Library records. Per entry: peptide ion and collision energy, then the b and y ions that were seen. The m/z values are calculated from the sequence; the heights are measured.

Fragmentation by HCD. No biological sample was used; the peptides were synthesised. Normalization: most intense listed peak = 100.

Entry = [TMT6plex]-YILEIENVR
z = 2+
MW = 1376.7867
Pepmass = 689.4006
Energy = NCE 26
peak 175.119 53 <y1>
peak 274.187 10 <y2>
peak 388.230 61 <y3>
peak 393.234 65 <b1>
peak 506.318 61 <b2>
peak 619.402 27 <b3>
peak 630.357 88 <y5>
peak 748.444 100 <b4>
peak 759.400 35 <y6>
peak 861.528 39 <b5>
peak 872.484 67 <y7>
peak 985.568 81 <y8>
peak 990.571 72 <b6>
peak 1104.614 44 <b7>
peak 1203.682 32 <b8>
$$$$

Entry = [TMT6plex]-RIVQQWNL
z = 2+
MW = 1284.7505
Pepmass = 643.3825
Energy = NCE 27
peak 132.102 2 <y1>
peak 246.145 14 <y2>
peak 363.745 2 <b4++>
peak 386.271 3 <b1>
peak 427.774 17 <b5++>
peak 432.224 4 <y3>
peak 520.814 37 <b6++>
peak 577.835 100 <b7++>
peak 598.424 9 <b3>
peak 726.482 8 <b4>
peak 854.541 11 <b5>
peak 1040.620 12 <b6>
$$$$

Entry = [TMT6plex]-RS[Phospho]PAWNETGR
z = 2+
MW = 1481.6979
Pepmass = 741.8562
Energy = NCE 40
peak 175.119 34 <y1>
peak 232.140 11 <y2>
peak 333.188 39 <y3>
peak 386.271 44 <b1>
peak 462.231 8 <y4>
peak 511.245 3 <b6++>
peak 576.274 15 <y5>
peak 762.353 9 <y6>
peak 833.390 3 <y7>
peak 930.443 100 <y8>
$$$$

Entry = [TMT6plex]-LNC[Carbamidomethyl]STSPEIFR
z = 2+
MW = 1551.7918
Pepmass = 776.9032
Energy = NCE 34
peak 175.119 100 <y1>
peak 322.187 17 <y2>
peak 343.254 67 <b1>
peak 435.271 67 <y3>
peak 457.297 33 <b2>
peak 617.328 17 <b3>
peak 661.367 33 <y5>
peak 704.360 17 <b4>
peak 748.399 17 <y6>
peak 805.408 33 <b5>
peak 892.440 67 <b6>
peak 936.479 17 <y8>
peak 1096.509 17 <y9>
peak 1118.535 50 <b8>
peak 1210.552 50 <y10>
peak 1231.619 17 <b9>
$$$$

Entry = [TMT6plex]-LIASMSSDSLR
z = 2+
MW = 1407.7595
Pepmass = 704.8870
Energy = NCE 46
peak 175.119 100 <y1>
peak 288.203 10 <y2>
peak 343.254 89 <b1>
peak 375.235 71 <y3>
peak 456.338 39 <b2>
peak 490.262 5 <y4>
peak 527.375 34 <b3>
peak 577.294 3 <y5>
peak 614.407 39 <b4>
peak 664.326 3 <y6>
peak 745.448 8 <b5>
peak 795.367 2 <y7>
peak 832.480 5 <b6>
peak 882.399 4 <y8>
peak 953.436 7 <y9>
peak 1034.539 8 <b8>
peak 1066.520 5 <y10>
peak 1121.571 2 <b9>
peak 1234.655 2 <b10>
$$$$

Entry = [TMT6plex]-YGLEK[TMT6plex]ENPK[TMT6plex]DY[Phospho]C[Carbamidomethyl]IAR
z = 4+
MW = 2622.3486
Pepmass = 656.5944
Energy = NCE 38
peak 175.119 84 <y1>
peak 246.156 20 <y2>
peak 359.240 5 <y3>
peak 393.234 13 <b1>
peak 450.255 5 <b2>
peak 519.271 3 <y4>
peak 525.323 13 <b5++>
peak 563.339 9 <b3>
peak 583.017 24 <b9+++>
peak 589.845 26 <b6++>
peak 621.359 100 <b10+++>
peak 644.665 17 <y11+++>
peak 646.866 62 <b7++>
peak 666.323 36 <y8++>
peak 687.680 5 <y12+++>
peak 692.382 12 <b4>
peak 702.369 10 <b11+++>
peak 723.344 14 <y9++>
peak 725.374 8 <y13+++>
peak 744.381 15 <y14+++>
peak 755.713 21 <b12+++>
peak 762.300 37 <y5>
peak 793.407 12 <b13+++>
peak 817.086 52 <b14+++>
peak 877.327 8 <y6>
peak 1116.068 5 <y14++>
$$$$

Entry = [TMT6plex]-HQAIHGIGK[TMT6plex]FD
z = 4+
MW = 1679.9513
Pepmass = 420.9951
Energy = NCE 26
peak 134.045 14 <y1>
peak 184.118 9 <b1++>
peak 248.147 7 <b2++>
peak 272.827 10 <b5+++>
peak 281.113 15 <y2>
peak 283.666 11 <b3++>
peak 291.835 10 <b6+++>
peak 329.529 1 <b7+++>
peak 340.208 4 <b4++>
peak 348.536 10 <b8+++>
peak 367.229 17 <b1>
peak 404.742 1 <y5++>
peak 408.738 23 <b5++>
peak 433.253 3 <y6++>
peak 437.248 49 <b6++>
peak 467.622 100 <b9+++>
peak 493.790 3 <b7++>
peak 495.288 3 <b2>
peak 501.782 4 <y7++>
peak 516.645 20 <b10+++>
peak 522.301 11 <b8++>
peak 558.324 2 <y8++>
peak 566.325 11 <b3>
peak 593.843 4 <y9++>
peak 638.371 4 <y3>
peak 679.409 15 <b4>
peak 695.393 21 <y4>
peak 865.498 2 <y6>
$$$$

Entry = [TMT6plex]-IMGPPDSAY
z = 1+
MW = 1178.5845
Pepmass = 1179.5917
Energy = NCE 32
peak 343.254 75 <b1>
peak 474.295 83 <b2>
peak 531.316 86 <b3>
peak 552.230 13 <y5>
peak 628.369 13 <b4>
peak 649.283 100 <y6>
peak 706.304 10 <y7>
peak 837.345 7 <y8>
peak 840.449 72 <b6>
peak 927.481 24 <b7>
peak 998.518 17 <b8>
$$$$

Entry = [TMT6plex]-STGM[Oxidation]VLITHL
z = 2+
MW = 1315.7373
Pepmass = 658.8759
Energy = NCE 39
peak 269.161 100 <y2>
peak 317.202 10 <b1>
peak 370.208 40 <y3>
peak 418.250 6 <b2>
peak 475.271 16 <b3>
peak 483.293 4 <y4>
peak 596.377 3 <y5>
peak 622.307 47 <b4>
peak 721.375 66 <b5>
peak 834.459 43 <b6>
peak 947.543 15 <b7>
peak 1048.591 5 <b8>
$$$$

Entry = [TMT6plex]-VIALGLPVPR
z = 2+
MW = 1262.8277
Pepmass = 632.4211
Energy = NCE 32
peak 175.119 15 <y1>
peak 272.172 27 <y2>
peak 329.239 100 <b1>
peak 442.323 46 <b2>
peak 468.293 26 <y4>
peak 513.360 40 <b3>
peak 581.377 7 <y5>
peak 626.444 33 <b4>
peak 638.398 39 <y6>
peak 683.465 48 <b5>
peak 751.482 31 <y7>
peak 796.549 87 <b6>
peak 822.520 60 <y8>
peak 893.602 5 <b7>
peak 935.604 100 <y9>
peak 992.671 39 <b8>
$$$$